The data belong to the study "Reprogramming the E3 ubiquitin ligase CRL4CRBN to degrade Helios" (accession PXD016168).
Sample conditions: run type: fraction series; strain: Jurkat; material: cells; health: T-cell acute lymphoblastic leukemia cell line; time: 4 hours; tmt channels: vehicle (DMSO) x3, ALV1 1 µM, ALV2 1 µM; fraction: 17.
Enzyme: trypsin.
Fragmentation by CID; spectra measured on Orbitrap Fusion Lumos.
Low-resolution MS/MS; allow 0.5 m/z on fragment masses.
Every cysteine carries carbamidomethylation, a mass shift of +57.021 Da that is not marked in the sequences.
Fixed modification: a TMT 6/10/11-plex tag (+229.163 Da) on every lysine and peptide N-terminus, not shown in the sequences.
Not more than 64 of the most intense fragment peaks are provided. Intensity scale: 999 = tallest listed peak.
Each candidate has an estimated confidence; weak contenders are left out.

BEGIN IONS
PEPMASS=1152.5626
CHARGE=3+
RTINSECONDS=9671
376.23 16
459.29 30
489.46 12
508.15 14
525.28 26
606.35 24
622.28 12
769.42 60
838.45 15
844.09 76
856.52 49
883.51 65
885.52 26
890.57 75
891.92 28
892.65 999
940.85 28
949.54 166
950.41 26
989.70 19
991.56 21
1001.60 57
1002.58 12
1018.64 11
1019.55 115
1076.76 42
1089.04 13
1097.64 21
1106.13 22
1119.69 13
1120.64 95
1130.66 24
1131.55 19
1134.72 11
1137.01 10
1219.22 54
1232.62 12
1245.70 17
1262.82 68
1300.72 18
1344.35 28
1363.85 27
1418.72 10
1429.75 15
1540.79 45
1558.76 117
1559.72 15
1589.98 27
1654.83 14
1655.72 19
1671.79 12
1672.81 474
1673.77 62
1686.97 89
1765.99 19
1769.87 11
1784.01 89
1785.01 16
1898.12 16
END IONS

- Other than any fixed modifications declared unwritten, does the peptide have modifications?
  No, none to report.

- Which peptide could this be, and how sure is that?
  NDFYSYEPPSENPPPETGESVCLQLK [99%]

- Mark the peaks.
  b2	459.29
y2	489.46
b3	606.35
b4	769.42
y13++	844.09
b5	856.52
y14-H2O++	883.51
b13++	885.52
y5	890.57
y14++	892.65
y15++	949.54
y6	989.70
a6	991.56
b6-H2O	1001.60
b6-H2O isotope	1002.58
b6	1019.55
y7	1076.76
y18++	1106.13
a7	1120.64
b7-H2O	1130.66
b7-H2O isotope	1131.55
y20++	1219.22
y9	1262.82
y22++	1344.35
y10	1363.85
b10	1429.75
b11	1558.76
b11 isotope	1559.72
y12	1589.98
b12	1672.81
b12 isotope	1673.77
y13	1686.97
b13	1769.87
y14	1784.01
y14 isotope	1785.01
y15	1898.12